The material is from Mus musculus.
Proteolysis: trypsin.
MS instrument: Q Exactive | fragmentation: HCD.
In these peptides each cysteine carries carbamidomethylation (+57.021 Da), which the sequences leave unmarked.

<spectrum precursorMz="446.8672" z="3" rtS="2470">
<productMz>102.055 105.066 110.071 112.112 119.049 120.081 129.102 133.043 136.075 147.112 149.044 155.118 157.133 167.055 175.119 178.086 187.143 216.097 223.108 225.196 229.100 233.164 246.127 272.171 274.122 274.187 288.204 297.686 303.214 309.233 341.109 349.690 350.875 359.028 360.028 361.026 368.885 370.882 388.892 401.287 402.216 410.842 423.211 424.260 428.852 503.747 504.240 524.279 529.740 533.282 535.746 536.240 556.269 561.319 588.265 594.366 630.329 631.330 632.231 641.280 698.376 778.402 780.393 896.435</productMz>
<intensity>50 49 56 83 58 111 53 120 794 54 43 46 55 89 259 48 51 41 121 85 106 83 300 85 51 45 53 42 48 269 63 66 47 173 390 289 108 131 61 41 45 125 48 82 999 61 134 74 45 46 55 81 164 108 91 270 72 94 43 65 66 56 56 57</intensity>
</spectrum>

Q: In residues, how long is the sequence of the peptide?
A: The peptide has 10 residues.

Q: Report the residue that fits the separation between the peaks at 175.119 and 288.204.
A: The spacing comes out at 113.085. That corresponds to leucine or isoleucine (L/I), residue mass 113.084.

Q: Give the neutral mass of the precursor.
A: 1337.580 Da; that is (m/z − 1.00728) times 3.

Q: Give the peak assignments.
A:
y1 +R: 175.119
y2 +I: 288.204
y3 +L: 401.287
y4 +C: 561.319
y5 +H: 698.376
y5++: 349.690
y6++ +M(+15.99): 423.211
y9++ +SQD: 588.265
y7-CH4SO: 896.435
y8-H2O++: 535.746
y8-NH3++: 536.240
y9-CH4SO++: 556.269
a2: 223.108
imm. H: 110.071
imm. C(cam): 133.043
imm. Y: 136.075

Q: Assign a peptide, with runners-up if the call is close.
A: YSQDM(+15.99)HCLIR, 0.99